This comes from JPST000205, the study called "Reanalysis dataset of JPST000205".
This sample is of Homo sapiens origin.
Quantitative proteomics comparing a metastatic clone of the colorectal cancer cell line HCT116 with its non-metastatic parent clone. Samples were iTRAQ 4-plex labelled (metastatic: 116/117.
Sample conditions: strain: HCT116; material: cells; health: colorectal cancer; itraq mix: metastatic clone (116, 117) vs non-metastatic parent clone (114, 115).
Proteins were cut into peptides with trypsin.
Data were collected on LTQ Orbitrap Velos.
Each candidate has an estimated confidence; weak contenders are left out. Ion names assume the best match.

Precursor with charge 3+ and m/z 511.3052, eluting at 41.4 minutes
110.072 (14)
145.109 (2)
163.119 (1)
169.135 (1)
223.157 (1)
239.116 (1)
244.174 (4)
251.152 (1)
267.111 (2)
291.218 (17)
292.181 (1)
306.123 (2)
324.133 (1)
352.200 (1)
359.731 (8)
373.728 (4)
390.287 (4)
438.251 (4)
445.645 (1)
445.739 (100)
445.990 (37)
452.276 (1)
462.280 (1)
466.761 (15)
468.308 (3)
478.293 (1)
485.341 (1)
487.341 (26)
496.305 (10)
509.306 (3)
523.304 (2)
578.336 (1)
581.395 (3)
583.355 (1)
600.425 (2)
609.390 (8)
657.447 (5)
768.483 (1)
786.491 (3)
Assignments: y1 = 291.22, y2 = 390.29, y3 = 487.34, y3^2+ = 244.17, y4 = 600.43, y5 = 657.45, y6 = 786.49, y7^2+ = 462.28, b3 = 496.31, b4 = 609.39, b5^2+ = 373.73, b6^2+ = 438.25, b7^2+ = 466.76, b8^2+ = 523.30, y6-H2O = 768.48, b3-H2O = 478.29, a3 = 468.31, a4 = 581.40, internal HL-CO = 223.16, internal TH = 239.12, internal HL = 251.15, internal HE = 267.11, internal HEG-H2O = 306.12, internal HEG = 324.13, internal THL = 352.20, Imm-H = 110.07, cleaved tag = 145.11
Hits:
  (+144.10)-LTHLHEGLPVK(+144.10) | very strong
Calculated mass: 1530.9126 Da
Error: -12.3 ppm
Bonds covered: 8 of 10
Protein's organism: Homo sapiens
Measured neutral mass: 1530.894 Da
Residues whose order the peaks leave open: L1-H3